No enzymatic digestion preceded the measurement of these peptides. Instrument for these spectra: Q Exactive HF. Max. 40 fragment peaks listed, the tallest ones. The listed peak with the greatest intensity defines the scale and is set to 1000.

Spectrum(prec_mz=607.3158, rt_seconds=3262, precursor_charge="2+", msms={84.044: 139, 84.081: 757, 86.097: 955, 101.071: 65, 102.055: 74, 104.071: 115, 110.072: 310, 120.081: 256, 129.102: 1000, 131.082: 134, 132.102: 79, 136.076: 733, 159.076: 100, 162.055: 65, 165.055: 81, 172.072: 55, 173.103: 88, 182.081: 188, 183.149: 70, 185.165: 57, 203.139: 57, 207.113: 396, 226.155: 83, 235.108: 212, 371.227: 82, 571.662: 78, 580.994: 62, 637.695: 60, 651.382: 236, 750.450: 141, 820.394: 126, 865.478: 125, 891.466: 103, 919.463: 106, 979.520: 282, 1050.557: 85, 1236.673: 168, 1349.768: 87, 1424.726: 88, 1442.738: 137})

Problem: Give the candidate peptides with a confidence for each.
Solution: YANDVTRVLY - 99%

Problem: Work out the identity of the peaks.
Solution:
86.097: immonium L/I
136.076: immonium Y
182.081: y1
207.113: a2
235.108: b2
651.382: y5
750.450: y6
820.394: b7
865.478: y7
891.466: a8
919.463: b8
979.520: y8
1050.557: y9

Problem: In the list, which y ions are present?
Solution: y1, y5, y6, y7, y8 and y9.